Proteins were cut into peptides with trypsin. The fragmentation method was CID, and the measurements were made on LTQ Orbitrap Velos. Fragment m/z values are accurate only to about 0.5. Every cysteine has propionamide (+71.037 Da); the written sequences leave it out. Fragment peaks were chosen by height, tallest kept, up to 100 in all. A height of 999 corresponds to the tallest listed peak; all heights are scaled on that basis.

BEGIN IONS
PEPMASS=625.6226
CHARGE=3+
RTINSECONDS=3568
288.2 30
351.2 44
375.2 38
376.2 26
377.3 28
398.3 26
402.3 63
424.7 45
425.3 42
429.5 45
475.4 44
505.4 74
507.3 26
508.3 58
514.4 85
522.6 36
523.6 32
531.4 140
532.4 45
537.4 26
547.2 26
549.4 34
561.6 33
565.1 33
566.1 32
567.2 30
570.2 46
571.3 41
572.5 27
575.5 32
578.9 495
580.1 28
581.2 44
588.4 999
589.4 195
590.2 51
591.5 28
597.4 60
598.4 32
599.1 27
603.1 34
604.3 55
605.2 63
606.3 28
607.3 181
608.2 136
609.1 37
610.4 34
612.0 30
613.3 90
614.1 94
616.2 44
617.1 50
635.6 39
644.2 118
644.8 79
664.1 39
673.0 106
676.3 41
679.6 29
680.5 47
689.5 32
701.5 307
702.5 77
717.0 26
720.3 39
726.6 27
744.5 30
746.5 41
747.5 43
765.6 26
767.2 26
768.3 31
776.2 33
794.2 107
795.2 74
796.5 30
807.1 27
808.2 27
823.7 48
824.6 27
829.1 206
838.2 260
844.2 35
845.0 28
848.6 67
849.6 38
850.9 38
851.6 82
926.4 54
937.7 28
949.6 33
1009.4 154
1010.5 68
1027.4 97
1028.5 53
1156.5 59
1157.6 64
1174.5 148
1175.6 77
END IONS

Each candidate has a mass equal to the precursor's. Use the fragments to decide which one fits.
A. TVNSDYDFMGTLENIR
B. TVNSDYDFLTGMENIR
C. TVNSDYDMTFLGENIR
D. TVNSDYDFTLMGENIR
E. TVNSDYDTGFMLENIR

C, i.e. TVNSDYDMTFLGENIR. Matched ions (b and y): 9 for A, 9 for B, 18 for C, 10 for D and 9 for E.

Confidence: 99%
Assignments: y2+ 288.2, b9++ or y4-NH3+ 514.4, y4+ 531.4, y4+ isotope 532.4, b10-H2O++ 578.9, y5+ 588.4, y5+ isotope 589.4, b11++ 644.2, b12++ 673.0, y6+ 701.5, y6+ isotope 702.5, b14++ 794.2, y14-H2O++ 829.1, y14++ 838.2, y7+ 848.6, y7+ isotope 849.6, b8+ 926.4, y8+ 949.6, b9-H2O+ 1009.4, b9-H2O+ isotope 1010.5, b9+ 1027.4, b9+ isotope 1028.5, b10+ 1174.5, b10+ isotope 1175.6